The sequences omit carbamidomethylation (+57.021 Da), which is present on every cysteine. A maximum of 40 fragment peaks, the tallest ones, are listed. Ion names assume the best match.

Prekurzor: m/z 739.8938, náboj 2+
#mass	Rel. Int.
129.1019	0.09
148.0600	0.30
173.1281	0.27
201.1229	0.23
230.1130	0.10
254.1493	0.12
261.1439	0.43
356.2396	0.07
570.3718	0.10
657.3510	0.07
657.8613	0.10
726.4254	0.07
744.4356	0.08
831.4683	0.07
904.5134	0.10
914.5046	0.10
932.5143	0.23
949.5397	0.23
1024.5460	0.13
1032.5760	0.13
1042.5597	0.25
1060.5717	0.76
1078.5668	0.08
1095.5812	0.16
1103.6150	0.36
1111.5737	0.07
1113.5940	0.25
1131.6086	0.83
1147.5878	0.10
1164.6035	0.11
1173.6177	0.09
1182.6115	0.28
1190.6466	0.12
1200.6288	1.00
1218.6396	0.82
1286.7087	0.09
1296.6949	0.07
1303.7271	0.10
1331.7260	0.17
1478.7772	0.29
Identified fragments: 148.0600 y1, 261.1439 y2, 356.2396 b3, 570.3718 b5, 744.4356 b7, 831.4683 b8, 932.5143 b9, 1060.5717 b10, 1131.6086 b11, 1218.6396 b12, 1331.7260 b13, 726.4254 b7-18, 914.5046 b9-18, 1042.5597 b10-18, 1113.5940 b11-18, 1200.6288 b12-18, 904.5134 a9, 1032.5760 a10, 1103.6150 a11, 1190.6466 a12, 1303.7271 a13, 1478.7772 precursor, 173.1281 internal-LS-28, 201.1229 internal-LS, 230.1130 internal-TQ
Top hit: AKRTLSSSTQASIE (low, 50%) / AKRTLSSSTQASLE (low, 50%)
The I/L forms fit the peaks equally well.
Neutral mass: 1477.773 Da

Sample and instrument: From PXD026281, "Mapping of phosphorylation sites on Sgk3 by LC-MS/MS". The sample comes from Homo sapiens. The protease here was Glu-C. Source instrument: Q Exactive. Where isotope peaks gave a fragment's charge, it was converted to its singly charged m/z.